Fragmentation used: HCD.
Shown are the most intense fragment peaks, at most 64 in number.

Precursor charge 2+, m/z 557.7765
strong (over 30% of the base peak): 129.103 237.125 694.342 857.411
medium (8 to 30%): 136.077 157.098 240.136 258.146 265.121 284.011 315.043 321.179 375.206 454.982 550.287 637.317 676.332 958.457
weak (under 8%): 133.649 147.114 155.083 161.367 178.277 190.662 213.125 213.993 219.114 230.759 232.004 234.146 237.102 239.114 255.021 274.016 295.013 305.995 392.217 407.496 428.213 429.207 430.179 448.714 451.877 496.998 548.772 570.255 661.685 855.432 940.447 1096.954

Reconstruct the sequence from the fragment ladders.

The precursor at m/z 557.7765 with charge 2+ has a neutral mass of 1113.538 Da.

y-ion series, C-terminus onward, starting at 19.018 (water plus a proton):
y1 147.114: +128.096 = K
y2 234.146: +87.032 = S
y3 321.179: +87.033 = S
y4 392.217: +71.038 = A
y6 550.287: +158.070 = a gap (could be A + S, or G + T, in either order)
y7 637.317: +87.030 = S
y8 694.342: +57.025 = G
y9 857.411: +163.069 = Y
y10 958.457: +101.046 = T
Taking the last y ion from MH+ leaves 156.09 = a gap (could be R, or G + V, in either order)

b ions, from the N-terminus, starting at a proton (1.007):
b 157.098: +156.091 = a gap (could be R, or G + V, in either order)
b 258.146: +101.048 = T

Partial sequence: [156.091]TYGS[158.070]ASSK.

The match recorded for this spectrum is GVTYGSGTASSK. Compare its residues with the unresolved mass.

156.091 Da is GV, whose residues add up to 156.090.
158.070 Da is GT, whose residues add up to 158.069.
Its calculated mass is 1113.530 Da, and the precursor gives 1113.538.

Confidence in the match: 99%
Marked peaks: {"a_2": 129.103, "imm. Y": 136.077, "y_1": 147.114, "b_2": 157.098, "y_2": 234.146, "internal-TY-CO": 237.125, "b_3-H2O": 240.136, "b_3": 258.146, "internal-TY": 265.121, "y_3": 321.179, "y_4": 392.217, "y_9++": 429.207, "prec-H2O++": 548.772, "y_6": 550.287, "y_7": 637.317, "y_8-H2O": 676.332, "y_8": 694.342, "y_9": 857.411, "y_10-H2O": 940.447, "y_10": 958.457}